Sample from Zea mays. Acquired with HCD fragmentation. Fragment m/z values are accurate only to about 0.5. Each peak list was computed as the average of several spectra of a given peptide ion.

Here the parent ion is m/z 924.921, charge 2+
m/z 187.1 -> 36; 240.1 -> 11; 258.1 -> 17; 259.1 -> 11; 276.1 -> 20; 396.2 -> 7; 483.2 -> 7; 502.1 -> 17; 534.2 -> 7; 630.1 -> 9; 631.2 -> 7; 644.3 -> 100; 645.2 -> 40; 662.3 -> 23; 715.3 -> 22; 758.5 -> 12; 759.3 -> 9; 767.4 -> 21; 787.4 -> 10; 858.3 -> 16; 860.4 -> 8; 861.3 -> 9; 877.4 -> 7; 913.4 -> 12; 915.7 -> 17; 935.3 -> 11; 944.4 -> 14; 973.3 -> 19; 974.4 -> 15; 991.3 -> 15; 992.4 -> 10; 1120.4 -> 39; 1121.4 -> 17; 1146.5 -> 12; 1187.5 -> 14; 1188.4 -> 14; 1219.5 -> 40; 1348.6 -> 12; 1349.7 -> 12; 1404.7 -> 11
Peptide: DAEEGKVEDVDEKEEK, near certain
Formula: C75H121N19O35
Calculated mass: 1847.8272 Da
Backbone bonds with an ion: 10 of 15
Order taken from the database: D1-A2, V10-D11, E12-E14, E15-K16
Labelled peaks: b2+ (187.1), y2-H2O+ (258.1), y2+ (276.1), b5+ (502.1), b6+ (630.1), y5-H2O+ (644.3), y5-H2O+ isotope (645.2), y5+ (662.3), y13-H2O++ (758.5), y13++ (767.4), b14++ (787.4), b8+ (858.3), parent-H2O++ (915.7), b9+ (973.3), y8+ (991.3), y8+ isotope (992.4), y9+ (1120.4), y9+ isotope (1121.4), b11+ (1187.5), y10+ (1219.5), y12+ (1404.7)